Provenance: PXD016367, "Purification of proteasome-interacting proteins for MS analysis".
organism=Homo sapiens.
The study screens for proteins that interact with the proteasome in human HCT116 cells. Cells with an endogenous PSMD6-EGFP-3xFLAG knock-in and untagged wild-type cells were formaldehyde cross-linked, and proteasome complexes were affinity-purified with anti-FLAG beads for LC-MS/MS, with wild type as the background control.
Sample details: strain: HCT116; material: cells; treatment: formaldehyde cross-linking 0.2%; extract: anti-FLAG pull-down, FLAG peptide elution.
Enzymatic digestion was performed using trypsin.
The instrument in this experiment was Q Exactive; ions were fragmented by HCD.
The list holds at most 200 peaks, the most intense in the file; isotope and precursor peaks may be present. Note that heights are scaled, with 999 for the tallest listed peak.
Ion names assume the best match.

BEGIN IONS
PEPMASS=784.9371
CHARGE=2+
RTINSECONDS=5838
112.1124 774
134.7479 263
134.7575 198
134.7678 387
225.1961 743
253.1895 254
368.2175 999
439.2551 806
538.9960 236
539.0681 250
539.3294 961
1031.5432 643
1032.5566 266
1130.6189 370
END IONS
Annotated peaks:
m/z 112.1124: a1
m/z 225.1961: a2
m/z 253.1895: b2
m/z 368.2175: b3
m/z 439.2551: b4
m/z 539.3294: y5
m/z 1031.5432: y9
m/z 1130.6189: y10
Proposed peptides:
* [+26.0157]-LLDAVDTYIPVPAR - tentative, 40%
Precursor neutral mass: 1567.860 Da